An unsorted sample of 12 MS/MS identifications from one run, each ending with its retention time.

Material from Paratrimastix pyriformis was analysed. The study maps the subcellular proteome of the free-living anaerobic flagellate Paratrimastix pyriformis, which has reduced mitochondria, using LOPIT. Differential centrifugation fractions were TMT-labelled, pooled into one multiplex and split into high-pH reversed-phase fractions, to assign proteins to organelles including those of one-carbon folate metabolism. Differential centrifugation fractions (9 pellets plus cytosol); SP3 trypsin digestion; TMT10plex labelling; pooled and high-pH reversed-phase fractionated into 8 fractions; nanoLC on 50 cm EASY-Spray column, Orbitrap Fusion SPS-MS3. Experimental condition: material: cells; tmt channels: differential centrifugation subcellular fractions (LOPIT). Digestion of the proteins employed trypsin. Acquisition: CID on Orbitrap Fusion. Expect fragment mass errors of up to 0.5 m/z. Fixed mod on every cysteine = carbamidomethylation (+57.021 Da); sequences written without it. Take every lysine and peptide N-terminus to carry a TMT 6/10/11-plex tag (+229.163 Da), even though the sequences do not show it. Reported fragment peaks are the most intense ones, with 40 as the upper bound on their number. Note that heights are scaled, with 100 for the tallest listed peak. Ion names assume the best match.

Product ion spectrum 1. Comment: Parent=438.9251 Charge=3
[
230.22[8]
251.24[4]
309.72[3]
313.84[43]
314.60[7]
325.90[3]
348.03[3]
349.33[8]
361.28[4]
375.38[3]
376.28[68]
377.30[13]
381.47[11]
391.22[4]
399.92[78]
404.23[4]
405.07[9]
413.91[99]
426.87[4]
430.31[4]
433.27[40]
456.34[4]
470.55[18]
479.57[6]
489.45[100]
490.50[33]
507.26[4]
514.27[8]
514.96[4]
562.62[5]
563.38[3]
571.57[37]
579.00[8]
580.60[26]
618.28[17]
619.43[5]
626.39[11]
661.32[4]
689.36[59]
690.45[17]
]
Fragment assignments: 376.28: y1 +K, 489.45: y2 +L, 626.39: y3 +H, 313.84: y3^2, 349.33: y4^2 +A, 361.28: b1 +M, 618.28: b3 +EQ, 689.36: b4 +A, 413.91: b5^2 +H, 470.55: b6^2 +L, 433.27: p-H2O^3, 377.30: y1 iso1, 490.50: y2 iso1, 619.43: b3 iso1, 690.45: b4 iso1
Best match: MEQAHLK
ID confidence: almost certain, 99%
RT: 53.3 min

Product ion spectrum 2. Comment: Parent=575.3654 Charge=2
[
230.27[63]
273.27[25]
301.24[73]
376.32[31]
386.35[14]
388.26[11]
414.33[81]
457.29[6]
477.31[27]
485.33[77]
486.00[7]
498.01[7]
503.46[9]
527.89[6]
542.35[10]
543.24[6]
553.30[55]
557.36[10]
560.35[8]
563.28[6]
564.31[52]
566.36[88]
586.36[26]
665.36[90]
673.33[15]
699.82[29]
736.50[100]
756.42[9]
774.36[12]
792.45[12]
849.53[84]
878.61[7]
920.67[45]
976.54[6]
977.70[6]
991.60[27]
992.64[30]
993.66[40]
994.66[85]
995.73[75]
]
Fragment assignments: 376.32: y1 +K, 477.31: y2 +T, 564.31: y3 +S, 665.36: y4 +T, 736.50: y5 +A, 849.53: y6 +L, 301.24: b1 +A, 414.33: b2 +L, 485.33: b3 +A, 586.36: b4 +T, 673.33: b5 +S, 774.36: b6 +T, 756.42: b6-H2O, 273.27: a1, 386.35: a2, 457.29: a3, 566.36: p-H2O^2
Best match: ALATSTK
ID confidence: almost certain, 99%
RT: 54.8 min

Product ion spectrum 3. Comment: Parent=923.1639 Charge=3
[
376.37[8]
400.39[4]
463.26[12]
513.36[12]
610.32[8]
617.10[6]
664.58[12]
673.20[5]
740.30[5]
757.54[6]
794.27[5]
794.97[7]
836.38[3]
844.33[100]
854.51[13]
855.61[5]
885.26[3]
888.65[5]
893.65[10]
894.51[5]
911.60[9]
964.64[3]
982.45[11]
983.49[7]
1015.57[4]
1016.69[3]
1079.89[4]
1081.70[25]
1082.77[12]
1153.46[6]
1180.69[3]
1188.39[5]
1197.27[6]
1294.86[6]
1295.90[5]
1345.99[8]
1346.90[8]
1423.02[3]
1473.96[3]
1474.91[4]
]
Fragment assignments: 376.37: y1 +K, 463.26: y2 +S, 854.51: y5 +DEF, 982.45: y6 +Q, 1081.70: y7 +V, 1180.69: y8 +V, 1294.86: y9 +N, 400.39: b2 +AV, 513.36: b3 +L, 757.54: b5 +PF, 888.65: b6 +M, 1345.99: b10, 1473.96: b11 +Q, 844.33: b13^2 +NV, 893.65: b14^2 +V, 1153.46: b18^2, 836.38: y5-H2O, 964.64: y6-H2O, 664.58: b10-H2O^2, 855.61: y5 iso1, 983.49: y6 iso1, 1082.77: y7 iso1, 1295.90: y9 iso1, 1346.90: b10 iso1
Best match: AVLPFMQDTIQNVVQDEFSK
ID confidence: almost certain, 99%
RT: 170.4 min

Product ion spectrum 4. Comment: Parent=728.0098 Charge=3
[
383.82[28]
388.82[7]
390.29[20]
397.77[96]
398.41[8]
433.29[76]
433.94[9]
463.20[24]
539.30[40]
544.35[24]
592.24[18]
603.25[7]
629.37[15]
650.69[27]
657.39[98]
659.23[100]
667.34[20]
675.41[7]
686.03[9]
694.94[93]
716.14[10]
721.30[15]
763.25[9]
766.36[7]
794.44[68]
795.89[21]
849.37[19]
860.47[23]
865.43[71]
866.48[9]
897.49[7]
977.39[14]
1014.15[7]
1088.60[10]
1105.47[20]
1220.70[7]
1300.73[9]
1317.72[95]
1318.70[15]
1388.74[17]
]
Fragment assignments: 463.20: y5, 592.24: y6 +E, 721.30: y7 +E, 849.37: y8 +Q, 977.39: y9 +Q, 1105.47: y10 +Q, 1220.70: y11 +D, 1317.72: y12 +P, 659.23: y12^2, 1388.74: y13 +A, 694.94: y13^2, 763.25: y14^2 +H, 390.29: b1 +C, 657.39: b4 +PGL, 794.44: b5 +H, 397.77: b5^2, 865.43: b6 +A, 433.29: b6^2, 539.30: b8^2 +PD, 603.25: b9^2 +Q, 667.34: b10^2 +Q, 795.89: b12^2 +QE, 860.47: b13^2 +E, 686.03: y13-H2O^2, 388.82: b5-H2O^2, 629.37: a4, 766.36: a5, 544.35: b3 or y10-H2O^2, 866.48: b6 iso1, 1318.70: y12 iso1
Best match: CPGLHAPDQQQEEGGSSR
ID confidence: almost certain, 99%
RT: 46.7 min

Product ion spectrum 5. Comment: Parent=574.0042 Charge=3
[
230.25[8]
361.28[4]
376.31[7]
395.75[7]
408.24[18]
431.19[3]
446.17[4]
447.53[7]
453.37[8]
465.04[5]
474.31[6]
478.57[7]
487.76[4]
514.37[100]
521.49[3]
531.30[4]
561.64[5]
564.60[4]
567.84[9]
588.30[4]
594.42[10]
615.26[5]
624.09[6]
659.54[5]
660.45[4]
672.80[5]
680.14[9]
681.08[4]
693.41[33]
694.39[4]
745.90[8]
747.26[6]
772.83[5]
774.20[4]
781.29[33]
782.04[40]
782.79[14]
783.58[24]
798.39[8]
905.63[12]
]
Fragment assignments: 376.31: y1 +K, 594.42: y3 +FA, 693.41: y4 +V, 905.63: y6 +PD, 453.37: y6^2, 531.30: y7^2 +R, 624.09: y9^2 +NA, 680.14: y10^2 +L, 361.28: b1 +M, 474.31: b2 +L, 588.30: b3 +N, 659.54: b4 +A, 408.24: b5^2 +R, 514.37: b7^2 +PD, 694.39: y4 iso1
Best match: MLNARPDVFAK
ID confidence: almost certain, 99%
RT: 91.0 min

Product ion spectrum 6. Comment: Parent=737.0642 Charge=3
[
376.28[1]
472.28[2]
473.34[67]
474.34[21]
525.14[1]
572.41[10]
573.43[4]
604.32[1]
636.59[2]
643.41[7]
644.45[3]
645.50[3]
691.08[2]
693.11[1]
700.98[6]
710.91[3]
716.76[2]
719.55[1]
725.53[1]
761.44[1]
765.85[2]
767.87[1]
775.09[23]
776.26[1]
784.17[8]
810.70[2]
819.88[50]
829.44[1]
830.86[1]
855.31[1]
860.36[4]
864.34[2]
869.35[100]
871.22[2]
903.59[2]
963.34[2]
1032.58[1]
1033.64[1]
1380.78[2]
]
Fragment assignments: 473.34: y2 +PK, 572.41: y3 +V, 1032.58: b7, 784.17: b11^2, 819.88: b12^2 +A, 869.35: b13^2 +V, 765.85: y11-H2O^2, 775.09: y11^2 or b11-H2O^2, 474.34: y2 iso1, 573.43: y3 iso1, 1033.64: b7 iso1
Best match: NLFGIEESCTWAVPK
ID confidence: almost certain, 99%
RT: 136.1 min

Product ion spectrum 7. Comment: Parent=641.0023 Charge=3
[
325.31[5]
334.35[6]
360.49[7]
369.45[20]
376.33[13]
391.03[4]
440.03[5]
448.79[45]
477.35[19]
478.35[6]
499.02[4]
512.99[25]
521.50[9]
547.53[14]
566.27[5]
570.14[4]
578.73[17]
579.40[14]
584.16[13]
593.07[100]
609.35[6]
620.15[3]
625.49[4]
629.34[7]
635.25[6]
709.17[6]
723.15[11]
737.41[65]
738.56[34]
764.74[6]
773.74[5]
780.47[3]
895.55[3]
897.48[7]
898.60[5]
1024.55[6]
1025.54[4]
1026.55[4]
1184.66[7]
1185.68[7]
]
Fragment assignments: 376.33: y1 +K, 477.35: y2 +T, 737.41: y4 +PY, 369.45: y4^2, 897.48: y5 +C, 566.27: b3 +AQH, 334.35: b4^2 +T, 780.47: b5 +L, 895.55: b6 +D, 1024.55: b7 +E, 512.99: b7^2, 1184.66: b8 +C, 593.07: b8^2, 723.15: b10^2 +PY, 584.16: b8-H2O^2 or b8-NH3^2, 478.35: y2 iso1, 738.56: y4 iso1, 898.60: y5 iso1, 1025.54: b7 iso1, 1185.68: b8 iso1
Best match: AQHTLDECPYTK
ID confidence: almost certain, 99%
RT: 59.4 min

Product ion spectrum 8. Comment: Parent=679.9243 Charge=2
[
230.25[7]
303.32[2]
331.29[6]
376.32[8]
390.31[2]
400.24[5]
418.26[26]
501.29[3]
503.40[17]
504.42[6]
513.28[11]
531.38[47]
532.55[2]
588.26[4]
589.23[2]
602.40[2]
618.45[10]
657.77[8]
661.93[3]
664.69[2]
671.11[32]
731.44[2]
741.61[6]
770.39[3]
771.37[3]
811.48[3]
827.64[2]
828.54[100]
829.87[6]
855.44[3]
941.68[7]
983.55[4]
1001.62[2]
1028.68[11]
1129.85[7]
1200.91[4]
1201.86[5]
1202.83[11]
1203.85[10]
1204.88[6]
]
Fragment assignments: 376.32: y1 +K, 504.42: y2 +Q, 618.45: y3 +N, 731.44: y4 +I, 828.54: y5 +P, 941.68: y6 +I, 1028.68: y7 +S, 331.29: b1 +T, 418.26: b2 +S, 531.38: b3 +I, 741.61: b5 +PI, 855.44: b6 +N, 983.55: b7 +Q, 811.48: y5-NH3, 400.24: b2-H2O, 513.28: b3-H2O, 303.32: a1, 390.31: a2, 503.40: a3, 827.64: a6, 671.11: p-H2O^2, 532.55: b3 iso1
Best match: TSIPINQK
ID confidence: almost certain, 99%
RT: 72.1 min

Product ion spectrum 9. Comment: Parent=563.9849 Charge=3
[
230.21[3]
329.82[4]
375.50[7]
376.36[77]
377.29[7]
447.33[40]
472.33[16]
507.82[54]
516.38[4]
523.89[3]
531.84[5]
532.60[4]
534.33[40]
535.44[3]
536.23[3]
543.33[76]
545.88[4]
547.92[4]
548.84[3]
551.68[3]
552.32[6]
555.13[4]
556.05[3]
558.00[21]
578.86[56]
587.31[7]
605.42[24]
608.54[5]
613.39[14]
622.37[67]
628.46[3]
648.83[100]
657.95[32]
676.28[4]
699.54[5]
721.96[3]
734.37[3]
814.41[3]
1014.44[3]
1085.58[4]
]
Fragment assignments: 376.36: y1 +K, 447.33: y2 +A, 534.33: y3 +S, 605.42: y4 +A, 676.28: y5 +A, 531.84: y9^2, 628.46: b4, 699.54: b5 +A, 814.41: b6 +D, 472.33: b7^2 +E, 1014.44: b8 +A, 507.82: b8^2, 1085.58: b9 +A, 543.33: b9^2, 578.86: b10^2 +A, 622.37: b11^2 +S, 657.95: b12^2 +A, 516.38: y3-H2O, 587.31: y4-H2O, 613.39: b11-H2O^2, 648.83: b12-H2O^2, 558.00: p-H2O^3, 377.29: y1 iso1, 535.44: y3 iso1
Best match: EVVAADEAAASAK
ID confidence: almost certain, 99%
RT: 75.2 min

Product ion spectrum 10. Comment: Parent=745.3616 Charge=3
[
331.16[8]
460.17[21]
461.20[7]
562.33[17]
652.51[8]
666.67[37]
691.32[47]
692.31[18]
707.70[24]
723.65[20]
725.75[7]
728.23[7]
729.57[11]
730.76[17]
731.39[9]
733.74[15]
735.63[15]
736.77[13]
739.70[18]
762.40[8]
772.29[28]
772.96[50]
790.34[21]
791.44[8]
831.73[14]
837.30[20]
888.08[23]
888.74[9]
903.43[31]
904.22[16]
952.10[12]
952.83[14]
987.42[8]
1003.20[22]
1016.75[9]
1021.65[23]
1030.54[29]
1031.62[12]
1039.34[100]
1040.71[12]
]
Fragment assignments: 562.33: y5, 691.32: y6 +E, 903.43: y8 +PD, 831.73: y16^2, 888.08: y17^2 +I, 952.83: y18^2 +E, 331.16: b1 +T, 460.17: b2 +E, 790.34: b5 +IGC, 666.67: b11^2, 837.30: b14^2 +PDE, 987.42: b17^2 +TQA, 1030.54: b18^2 +S, 1021.65: b18-H2O^2, 762.40: a5, 772.29: b13^2 or b5-H2O, 739.70: p-H2O^3, 692.31: y6 iso1, 791.44: b5 iso1
Best match: TEIGCPSGSGRPDETQASR
ID confidence: almost certain, 99%
RT: 47.5 min

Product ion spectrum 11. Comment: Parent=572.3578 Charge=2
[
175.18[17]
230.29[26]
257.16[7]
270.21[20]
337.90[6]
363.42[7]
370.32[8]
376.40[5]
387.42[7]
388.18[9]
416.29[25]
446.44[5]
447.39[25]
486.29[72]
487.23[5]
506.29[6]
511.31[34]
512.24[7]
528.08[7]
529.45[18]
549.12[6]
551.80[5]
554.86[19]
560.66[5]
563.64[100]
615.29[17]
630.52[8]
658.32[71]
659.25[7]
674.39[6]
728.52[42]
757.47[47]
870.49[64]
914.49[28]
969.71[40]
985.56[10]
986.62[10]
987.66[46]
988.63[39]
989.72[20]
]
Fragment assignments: 175.18: y1 +R, 387.42: y3 +LV, 486.29: y4 +V, 615.29: y5 +E, 728.52: y6 +L, 416.29: b1 +W, 529.45: b2 +L, 658.32: b3 +E, 757.47: b4 +V, 870.49: b5 +L, 969.71: b6 +V, 257.16: y2-NH3, 370.32: y3-NH3, 511.31: b2-H2O, 388.18: a1, 630.52: a3, 563.64: p-H2O^2, 487.23: y4 iso1, 512.24: b2-H2O iso1, 659.25: b3 iso1
Best match: WLEVLVR
ID confidence: almost certain, 99%
RT: 127.1 min

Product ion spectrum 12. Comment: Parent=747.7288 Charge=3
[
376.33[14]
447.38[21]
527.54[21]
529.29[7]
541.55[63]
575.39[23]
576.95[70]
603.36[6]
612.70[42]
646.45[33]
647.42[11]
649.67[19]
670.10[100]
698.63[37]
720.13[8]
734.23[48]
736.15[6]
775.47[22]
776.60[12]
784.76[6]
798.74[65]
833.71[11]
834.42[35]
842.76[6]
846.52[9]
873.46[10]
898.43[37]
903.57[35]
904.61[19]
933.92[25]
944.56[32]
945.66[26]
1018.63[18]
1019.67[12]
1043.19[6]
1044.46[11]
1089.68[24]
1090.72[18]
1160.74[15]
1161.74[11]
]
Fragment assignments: 376.33: y1 +K, 447.38: y2 +A, 575.39: y3 +Q, 646.45: y4 +A, 775.47: y5 +E, 846.52: y6 +A, 903.57: y7 +G, 1018.63: y8 +D, 1089.68: y9 +A, 1160.74: y10 +A, 649.67: y11^2 +H, 529.29: b3 +VAE, 873.46: b6 +LCA, 944.56: b7 +A, 541.55: b8^2 +H, 576.95: b9^2 +A, 612.70: b10^2 +A, 670.10: b11^2 +D, 698.63: b12^2 +G, 734.23: b13^2 +A, 798.74: b14^2 +E, 898.43: b16^2 +AQ, 933.92: b17^2 +A, 603.36: b10-H2O^2, 647.42: y4 iso1, 776.60: y5 iso1, 904.61: y7 iso1, 1019.67: y8 iso1, 1090.72: y9 iso1, 1161.74: y10 iso1
Best match: VAELCAAHAADGAEAQAK
ID confidence: almost certain, 99%
RT: 73.2 min